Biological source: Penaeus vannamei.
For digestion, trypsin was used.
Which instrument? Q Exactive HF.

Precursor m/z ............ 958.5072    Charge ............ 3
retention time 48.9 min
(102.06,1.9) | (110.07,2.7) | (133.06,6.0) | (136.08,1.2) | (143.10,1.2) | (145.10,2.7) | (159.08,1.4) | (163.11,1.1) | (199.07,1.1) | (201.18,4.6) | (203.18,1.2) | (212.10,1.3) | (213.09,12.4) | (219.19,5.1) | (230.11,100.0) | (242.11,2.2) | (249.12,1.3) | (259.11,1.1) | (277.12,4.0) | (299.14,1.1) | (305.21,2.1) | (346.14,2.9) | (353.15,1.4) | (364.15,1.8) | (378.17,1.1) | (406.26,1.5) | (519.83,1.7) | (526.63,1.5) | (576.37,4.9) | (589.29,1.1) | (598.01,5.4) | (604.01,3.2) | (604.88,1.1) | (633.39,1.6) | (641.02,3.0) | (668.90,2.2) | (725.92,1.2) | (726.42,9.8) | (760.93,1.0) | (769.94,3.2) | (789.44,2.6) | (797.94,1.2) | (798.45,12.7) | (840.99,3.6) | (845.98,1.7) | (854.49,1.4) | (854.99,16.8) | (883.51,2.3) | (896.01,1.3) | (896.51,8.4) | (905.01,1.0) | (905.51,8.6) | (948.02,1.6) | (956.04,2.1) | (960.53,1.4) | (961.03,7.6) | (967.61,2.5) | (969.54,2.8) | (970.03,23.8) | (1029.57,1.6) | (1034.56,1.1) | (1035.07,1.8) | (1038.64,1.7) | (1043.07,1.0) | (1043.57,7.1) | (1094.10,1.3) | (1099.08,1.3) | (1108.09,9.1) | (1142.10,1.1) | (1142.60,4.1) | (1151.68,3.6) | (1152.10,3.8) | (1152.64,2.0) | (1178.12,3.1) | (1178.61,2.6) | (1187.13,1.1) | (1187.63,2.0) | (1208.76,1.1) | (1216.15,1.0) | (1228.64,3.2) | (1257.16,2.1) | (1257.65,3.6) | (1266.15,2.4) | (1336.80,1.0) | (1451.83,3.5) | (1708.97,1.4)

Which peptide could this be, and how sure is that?
[iTRAQ8plex]-TK[iTRAQ8plex]EALGGADSGLTEFESATGIPN
Posterior probability: 99%

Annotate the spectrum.
y1: 133.06
y2: 230.11
b1: 406.26
b3: 967.61
b4: 1038.64
b4++: 519.83
b5++: 576.37
b6: 1208.76
b6++: 604.88
b7++: 633.39
b8: 1336.80
b8++: 668.90
b9: 1451.83
b9++: 726.42
b10++: 769.94
b11++: 798.45
b12: 1708.97
b12++: 854.99
b13++: 905.51
b14++: 970.03
b15++: 1043.57
b16++: 1108.09
b18++: 1187.13
b20++: 1266.15
y2-H2O: 212.10
y2-NH3: 213.09
b10-H2O++: 760.93
b11-H2O++: 789.44
b12-H2O++: 845.98
b13-H2O++: 896.51
b14-H2O++: 961.03
b15-H2O++: 1034.56
b15-NH3++: 1035.07
b16-H2O++: 1099.08
b17-H2O++: 1142.60
b18-H2O++: 1178.12
b18-NH3++: 1178.61
b19-H2O++: 1228.64
b20-H2O++: 1257.16
b20-NH3++: 1257.65
internal SA: 159.08
internal EF-CO: 249.12
internal EF-H2O: 259.11
internal EF: 277.12
internal FES-H2O: 346.14
internal FES: 364.15
internal TEF: 378.17
imm. E: 102.06
whole tag: 305.21
b18++ 13C: 1187.63

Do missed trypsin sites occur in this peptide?
Missed cleavage count: 1; located after K2.